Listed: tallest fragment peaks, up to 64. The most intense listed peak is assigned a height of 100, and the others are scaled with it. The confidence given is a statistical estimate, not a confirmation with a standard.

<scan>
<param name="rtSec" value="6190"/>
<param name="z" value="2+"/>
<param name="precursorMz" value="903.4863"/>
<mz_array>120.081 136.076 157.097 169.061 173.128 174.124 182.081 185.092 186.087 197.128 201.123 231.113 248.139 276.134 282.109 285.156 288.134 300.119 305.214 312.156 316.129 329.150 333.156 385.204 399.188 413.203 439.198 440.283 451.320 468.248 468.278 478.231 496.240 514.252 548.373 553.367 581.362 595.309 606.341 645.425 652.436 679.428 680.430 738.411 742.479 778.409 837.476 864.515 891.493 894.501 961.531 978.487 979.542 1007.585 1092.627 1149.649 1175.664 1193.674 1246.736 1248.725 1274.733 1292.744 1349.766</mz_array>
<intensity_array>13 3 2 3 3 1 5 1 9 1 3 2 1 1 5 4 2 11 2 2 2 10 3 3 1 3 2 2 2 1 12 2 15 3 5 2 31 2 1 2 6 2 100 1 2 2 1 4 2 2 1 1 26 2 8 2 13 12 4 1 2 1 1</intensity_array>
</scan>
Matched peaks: 182.081 -> y1 +Y, 329.150 -> y2 +F, 468.278 -> b1 +(+304.21)-Y, 581.362 -> b2 +L, 680.430 -> b3 +V, 864.515 -> b5 +PS, 979.542 -> b6 +D, 1092.627 -> b7 +L, 1193.674 -> b8 +T, 1292.744 -> b9 +V, 1349.766 -> b10 +G, 439.198 -> y3-H2O, 961.531 -> b6-H2O, 1175.664 -> b8-H2O, 1274.733 -> b9-H2O, 440.283 -> a1, 553.367 -> a2, 652.436 -> a3, 157.097 -> internal VG, 173.128 -> internal TV-CO, 185.092 -> internal PS, 186.087 -> internal GQ, 197.128 -> internal VP, 201.123 -> internal TV, 248.139 -> internal QF-CO, 276.134 -> internal QF, 282.109 -> internal PSD-H2O, 285.156 -> internal VGQ, 300.119 -> internal PSD, 333.156 -> internal GQF, 399.188 -> internal VPSD, 413.203 -> internal PSDL, 514.252 -> internal PSDLT, 120.081 -> immonium F, 136.076 -> immonium Y, 305.214 -> intact tag
Best match: (+304.21)-YLVPSDLTVGQFY
Confidence: high
Runners-up: none found
Molecular formula: C80[13C]7H129N15[15N]2O24 | Precursor error: +0.5 ppm | Bond coverage: 11 of 12 | Measured neutral mass: 1804.958 Da | Peptide ends: one end was not made by the enzyme

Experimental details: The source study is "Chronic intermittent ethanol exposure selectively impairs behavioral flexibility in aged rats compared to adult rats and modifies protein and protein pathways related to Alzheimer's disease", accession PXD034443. Sampled organism(s): Rattus norvegicus. The proteins underwent trypsin digestion. Note that the instrument was Q Exactive HF.